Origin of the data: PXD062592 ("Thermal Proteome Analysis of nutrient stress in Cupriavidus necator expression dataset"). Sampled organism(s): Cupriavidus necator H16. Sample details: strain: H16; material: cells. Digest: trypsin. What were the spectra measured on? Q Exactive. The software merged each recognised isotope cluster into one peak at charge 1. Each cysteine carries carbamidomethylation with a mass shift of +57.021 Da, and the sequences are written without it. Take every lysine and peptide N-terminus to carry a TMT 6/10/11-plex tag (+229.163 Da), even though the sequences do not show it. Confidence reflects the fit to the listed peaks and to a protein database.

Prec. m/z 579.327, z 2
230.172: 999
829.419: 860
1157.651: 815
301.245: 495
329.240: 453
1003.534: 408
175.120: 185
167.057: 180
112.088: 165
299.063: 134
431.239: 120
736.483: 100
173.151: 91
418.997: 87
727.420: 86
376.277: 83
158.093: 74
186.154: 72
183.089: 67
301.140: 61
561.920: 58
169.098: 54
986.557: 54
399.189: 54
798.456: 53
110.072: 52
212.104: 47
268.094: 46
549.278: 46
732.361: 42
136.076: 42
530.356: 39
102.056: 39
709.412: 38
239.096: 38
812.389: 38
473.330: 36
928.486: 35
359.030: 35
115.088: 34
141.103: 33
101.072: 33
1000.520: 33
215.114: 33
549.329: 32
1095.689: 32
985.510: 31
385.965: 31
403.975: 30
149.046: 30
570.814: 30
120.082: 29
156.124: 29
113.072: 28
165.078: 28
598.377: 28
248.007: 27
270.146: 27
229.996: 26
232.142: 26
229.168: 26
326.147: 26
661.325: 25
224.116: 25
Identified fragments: y1 at 175.12; y2 at 232.14; y4 at 431.24; y6 at 661.33; y7 at 732.36; y8 at 829.42; b1 at 329.24; b4 at 598.38; b5 at 727.42; b6 at 798.46; y1-NH3 at 158.09; y2-NH3 at 215.11; y8-NH3 at 812.39; b5-H2O at 709.41; a1 at 301.25; precursor-NH3++ at 570.81; precursor at 1157.65; internal PAT at 270.15; internal PATE at 399.19; imm(Q) at 101.07; imm(E) at 102.06; imm(R-NH3) at 112.09; intact tag at 230.17
Sequences that fit:
#1 VPATEAQGR	almost certain, 99%
Molecular formula: C46[13C]4H85N14[15N]O16; Calculated monoisotopic mass: 1156.6403 Da; Bonds covered: 8 of 8; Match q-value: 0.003; Taxon: Cupriavidus necator; Observed mass: 1156.639 Da; Order taken from the database: none